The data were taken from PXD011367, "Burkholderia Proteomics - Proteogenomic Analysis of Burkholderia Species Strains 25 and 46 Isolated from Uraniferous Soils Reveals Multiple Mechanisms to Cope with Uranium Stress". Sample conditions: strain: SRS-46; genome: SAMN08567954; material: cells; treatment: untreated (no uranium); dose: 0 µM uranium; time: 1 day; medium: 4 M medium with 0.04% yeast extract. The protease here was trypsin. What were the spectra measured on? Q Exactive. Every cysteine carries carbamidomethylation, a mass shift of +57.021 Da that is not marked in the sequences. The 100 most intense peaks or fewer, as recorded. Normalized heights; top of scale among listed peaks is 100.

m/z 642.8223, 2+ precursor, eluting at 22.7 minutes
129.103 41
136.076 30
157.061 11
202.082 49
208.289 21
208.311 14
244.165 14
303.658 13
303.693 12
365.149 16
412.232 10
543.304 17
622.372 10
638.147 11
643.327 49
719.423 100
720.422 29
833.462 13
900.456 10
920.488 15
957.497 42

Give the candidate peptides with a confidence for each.
SNYSNPPIHGAK
Conf.: near certain

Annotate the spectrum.
y1-H2O	129.103
imm Y	136.076
b2	202.082
b3	365.149
y4	412.232
y6	622.372
y7	719.423
y7 iso1	720.422
y8	833.462
y9	920.488

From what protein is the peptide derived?
Aminotransferase (WT26_28020, A0A1B4Q0L2, Burkholderia cepacia), residues 281 to 292; number of other genes with the same peptide: 9.

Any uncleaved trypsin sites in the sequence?
Zero missed sites.

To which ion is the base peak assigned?
The ion y7 gives the peak at m/z 719.423; it corresponds to the last 7 residues (PPIHGAK), charge 1+.

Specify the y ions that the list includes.
y4, y6, y7, y8 and y9.